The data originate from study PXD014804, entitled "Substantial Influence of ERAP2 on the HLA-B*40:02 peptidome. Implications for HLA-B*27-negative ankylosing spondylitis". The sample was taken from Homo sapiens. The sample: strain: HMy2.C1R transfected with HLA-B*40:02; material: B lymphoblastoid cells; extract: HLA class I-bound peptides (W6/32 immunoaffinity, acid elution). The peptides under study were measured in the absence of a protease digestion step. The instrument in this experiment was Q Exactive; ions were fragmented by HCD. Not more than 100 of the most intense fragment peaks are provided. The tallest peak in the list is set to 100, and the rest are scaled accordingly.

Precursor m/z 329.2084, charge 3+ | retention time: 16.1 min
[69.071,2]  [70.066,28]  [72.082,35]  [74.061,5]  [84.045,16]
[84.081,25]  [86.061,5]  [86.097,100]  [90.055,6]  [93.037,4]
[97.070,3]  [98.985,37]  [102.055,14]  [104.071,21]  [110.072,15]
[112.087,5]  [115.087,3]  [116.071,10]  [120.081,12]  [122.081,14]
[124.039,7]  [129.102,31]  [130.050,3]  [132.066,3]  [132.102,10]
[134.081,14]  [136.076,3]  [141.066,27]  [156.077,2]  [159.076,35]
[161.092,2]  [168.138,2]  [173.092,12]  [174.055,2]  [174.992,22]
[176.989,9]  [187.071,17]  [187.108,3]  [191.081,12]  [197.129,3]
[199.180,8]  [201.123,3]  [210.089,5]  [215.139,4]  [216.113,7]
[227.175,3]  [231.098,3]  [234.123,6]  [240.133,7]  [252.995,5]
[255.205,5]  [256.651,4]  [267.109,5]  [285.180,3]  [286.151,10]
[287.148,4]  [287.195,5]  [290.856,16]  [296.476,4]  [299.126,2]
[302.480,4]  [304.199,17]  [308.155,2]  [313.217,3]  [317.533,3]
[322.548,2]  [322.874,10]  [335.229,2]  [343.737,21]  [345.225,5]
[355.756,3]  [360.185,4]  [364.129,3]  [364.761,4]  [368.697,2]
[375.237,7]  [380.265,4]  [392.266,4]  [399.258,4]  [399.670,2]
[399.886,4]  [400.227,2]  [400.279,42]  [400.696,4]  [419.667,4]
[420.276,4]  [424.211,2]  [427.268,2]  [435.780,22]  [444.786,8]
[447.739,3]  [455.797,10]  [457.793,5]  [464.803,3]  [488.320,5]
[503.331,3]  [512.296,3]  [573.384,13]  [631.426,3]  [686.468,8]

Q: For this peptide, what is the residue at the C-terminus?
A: Alanine, written A.

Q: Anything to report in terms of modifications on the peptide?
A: No, none to report.

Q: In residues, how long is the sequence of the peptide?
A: Its length is 9 residues.

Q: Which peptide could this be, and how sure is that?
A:
1. GEILKRKAA (90%)

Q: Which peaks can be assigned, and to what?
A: 90.06 y1 | 161.09 y2 | 573.38 y5 | 287.20 y5 2+ | 686.47 y6 | 343.74 y6 2+ | 400.28 y7 2+ | 464.80 y8 2+ | 187.07 b2 | 455.80 y8-H2O 2+ | 159.08 a2 | 84.05 imm. E-H2O | 84.08 imm. K-NH3 | 86.10 imm. L/I | 102.06 imm. E | 112.09 imm. R-NH3

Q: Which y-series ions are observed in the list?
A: y1, y2, y5, y6, y7 and y8.

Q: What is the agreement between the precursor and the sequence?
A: Computed m/z 329.2099, giving -4.7 ppm error.

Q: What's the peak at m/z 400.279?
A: What appears at m/z 400.279 is y7 2+, namely the last 7 residues (ILKRKAA), charge 2+.